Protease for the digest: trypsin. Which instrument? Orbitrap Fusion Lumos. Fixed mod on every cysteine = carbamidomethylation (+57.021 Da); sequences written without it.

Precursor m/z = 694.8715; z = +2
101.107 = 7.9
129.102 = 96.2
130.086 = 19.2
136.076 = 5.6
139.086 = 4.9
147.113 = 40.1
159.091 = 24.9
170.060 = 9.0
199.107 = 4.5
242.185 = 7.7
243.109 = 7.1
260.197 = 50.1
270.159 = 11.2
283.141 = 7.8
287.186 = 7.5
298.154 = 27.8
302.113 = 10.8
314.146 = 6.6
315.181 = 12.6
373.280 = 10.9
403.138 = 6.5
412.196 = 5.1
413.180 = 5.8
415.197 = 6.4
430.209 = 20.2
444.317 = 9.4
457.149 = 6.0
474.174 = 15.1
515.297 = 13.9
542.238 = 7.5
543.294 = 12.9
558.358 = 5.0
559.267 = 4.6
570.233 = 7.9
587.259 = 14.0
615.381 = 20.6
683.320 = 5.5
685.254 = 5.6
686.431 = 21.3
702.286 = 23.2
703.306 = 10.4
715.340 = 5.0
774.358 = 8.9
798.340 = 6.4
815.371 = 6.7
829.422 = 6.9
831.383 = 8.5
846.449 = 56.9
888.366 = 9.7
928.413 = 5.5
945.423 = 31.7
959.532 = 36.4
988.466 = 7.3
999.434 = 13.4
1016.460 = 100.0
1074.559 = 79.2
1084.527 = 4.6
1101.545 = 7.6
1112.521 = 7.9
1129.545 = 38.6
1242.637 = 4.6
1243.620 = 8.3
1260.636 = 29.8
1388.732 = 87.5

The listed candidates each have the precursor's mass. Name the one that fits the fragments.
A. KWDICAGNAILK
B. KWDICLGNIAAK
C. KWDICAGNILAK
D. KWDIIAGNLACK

It's A: KWDICAGNAILK. Matched b and y fragment ions: 19 for A, 10 for B, 16 for C and 9 for D.

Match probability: 99%
Identified fragments: 101.107: a1; 129.102: y1-H2O; 130.086: y1-NH3; 147.113: y1; 159.091: imm(W); 242.185: y2-H2O; 243.109: int(AGN); 260.197: y2; 287.186: a2; 298.154: b2-NH3; 302.113: int(WD); 314.146: int(AGNA); 315.181: b2; 373.280: y3; 403.138: int(CAGN); 412.196: b3-H2O; 413.180: b3-NH3; 415.197: int(WDI); 430.209: b3; 444.317: y4; 515.297: a4; 543.294: b4; 558.358: y5; 615.381: y6; 774.358: b6; 829.422: y8-NH3; 831.383: b7; 846.449: y8; 945.423: b8; 959.532: y9; 988.466: a9; 999.434: b9-NH3; 1016.460: b9; 1074.559: y10; 1101.545: a10; 1112.521: b10-NH3; 1129.545: b10; 1242.637: b11; 1243.620: y11-NH3; 1260.636: y11; 1388.732: precursor